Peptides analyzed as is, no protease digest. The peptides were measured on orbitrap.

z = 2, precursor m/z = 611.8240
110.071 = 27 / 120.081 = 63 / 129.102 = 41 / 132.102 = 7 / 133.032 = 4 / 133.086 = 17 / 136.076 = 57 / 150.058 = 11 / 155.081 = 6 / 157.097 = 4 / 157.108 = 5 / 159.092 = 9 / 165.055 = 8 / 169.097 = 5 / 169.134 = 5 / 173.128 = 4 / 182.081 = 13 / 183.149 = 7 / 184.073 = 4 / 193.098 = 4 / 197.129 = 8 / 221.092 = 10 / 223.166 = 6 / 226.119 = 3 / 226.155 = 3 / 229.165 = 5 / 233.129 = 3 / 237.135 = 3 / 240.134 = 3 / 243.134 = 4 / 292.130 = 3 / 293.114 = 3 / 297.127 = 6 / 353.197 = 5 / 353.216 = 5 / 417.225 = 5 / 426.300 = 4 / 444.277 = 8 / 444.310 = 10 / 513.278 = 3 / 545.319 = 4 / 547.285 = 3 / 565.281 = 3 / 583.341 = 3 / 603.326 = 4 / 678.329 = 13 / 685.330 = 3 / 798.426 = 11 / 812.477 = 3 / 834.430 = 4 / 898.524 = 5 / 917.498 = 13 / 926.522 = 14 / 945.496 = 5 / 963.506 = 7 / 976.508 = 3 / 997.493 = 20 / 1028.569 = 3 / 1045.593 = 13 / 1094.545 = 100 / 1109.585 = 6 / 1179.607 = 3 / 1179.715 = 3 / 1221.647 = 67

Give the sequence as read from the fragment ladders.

For precursor m/z 611.8240 and charge 2+: neutral mass 1221.633 Da.

Beginning at water plus a proton (19.018), read the y ions from the C-terminus:
y1 150.058: +131.040 = M
y2 297.127: +147.069 = F
y 678.329: +381.202 = an unassigned stretch
y 834.430: +156.101 = R
y 997.493: +163.063 = Y
y 1094.545: +97.052 = P
Step from the final y ion to the whole peptide (MH+): 128.10 = K

b ions: N-terminus first, starting mass one proton (1.007):
b2 226.155: +225.148 = a gap that may be K + P (this step gives no order)
b4 545.319: +319.164 = a gap that may be R + Y (this step gives no order)
b 812.477: +267.158 = an unassigned stretch
b 926.522: +114.045 = a mass that would fit N, or G + G
Gap between the last b ion and the whole peptide (MH+, less water): 278.11 = a gap that may be D + Y, or F + M (this step gives no order)

Combined: KPYR{267.158}{114.045}FM. These steps give only the mass of each gap.

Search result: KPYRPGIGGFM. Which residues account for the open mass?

Gap 267.158 -> PGI (267.158)
Gap 114.045 -> GG (114.043)
The whole peptide comes to 1221.633 Da, against 1221.633 measured.

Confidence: firm
Explained peaks: {"immonium F": 120.081, "immonium Y": 136.076, "y1": 150.058, "int. PG": 155.081, "b2": 226.155, "y2": 297.127, "int. PYR": 417.225, "b4": 545.319, "y7": 678.329, "b7": 812.477, "y8": 834.430, "a9": 898.524, "b9": 926.522, "y9": 997.493, "y10": 1094.545}